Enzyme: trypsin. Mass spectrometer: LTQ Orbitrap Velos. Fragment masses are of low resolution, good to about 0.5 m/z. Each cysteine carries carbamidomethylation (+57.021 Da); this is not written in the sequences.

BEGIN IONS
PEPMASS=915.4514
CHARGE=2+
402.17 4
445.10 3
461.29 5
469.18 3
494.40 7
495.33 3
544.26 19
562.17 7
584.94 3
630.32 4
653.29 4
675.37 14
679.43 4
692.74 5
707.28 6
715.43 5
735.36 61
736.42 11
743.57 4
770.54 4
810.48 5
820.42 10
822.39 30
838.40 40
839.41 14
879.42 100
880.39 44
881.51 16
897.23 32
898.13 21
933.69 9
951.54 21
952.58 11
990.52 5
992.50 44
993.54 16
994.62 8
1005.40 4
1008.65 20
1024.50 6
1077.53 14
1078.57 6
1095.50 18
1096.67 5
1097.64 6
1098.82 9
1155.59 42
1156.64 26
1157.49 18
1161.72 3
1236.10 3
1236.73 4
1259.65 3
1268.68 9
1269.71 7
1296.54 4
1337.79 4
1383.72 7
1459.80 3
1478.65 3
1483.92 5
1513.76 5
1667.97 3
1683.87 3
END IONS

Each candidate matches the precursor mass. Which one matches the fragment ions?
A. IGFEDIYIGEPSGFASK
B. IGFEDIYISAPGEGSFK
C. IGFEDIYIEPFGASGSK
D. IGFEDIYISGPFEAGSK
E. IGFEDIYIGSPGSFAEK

E. b and y ions matched in the spectrum: 13 for A, 11 for B, 12 for C, 13 for D and 17 for E.

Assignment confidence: 0.99
Ion assignments: y4 (494.40); y7 (735.36); y8 (822.39); y9 (879.42); y10 (992.50); y11 (1155.59); y12 (1268.68); y13 (1383.72); b5 (562.17); b6 (675.37); b7 (838.40); b8 (951.54); b9 (1008.65); b10 (1095.50); b16 (1683.87); b5-H2O (544.26); b7-H2O (820.42); b9-H2O (990.52); b10-H2O (1077.53); a7 (810.48); y4 isotope (495.33); y7 isotope (736.42); b7 isotope (839.41); y9 isotope (880.39); b8 isotope (952.58); y10 isotope (993.54); b10-H2O isotope (1078.57); b10 isotope (1096.67); y11 isotope (1156.64); y12 isotope (1269.71)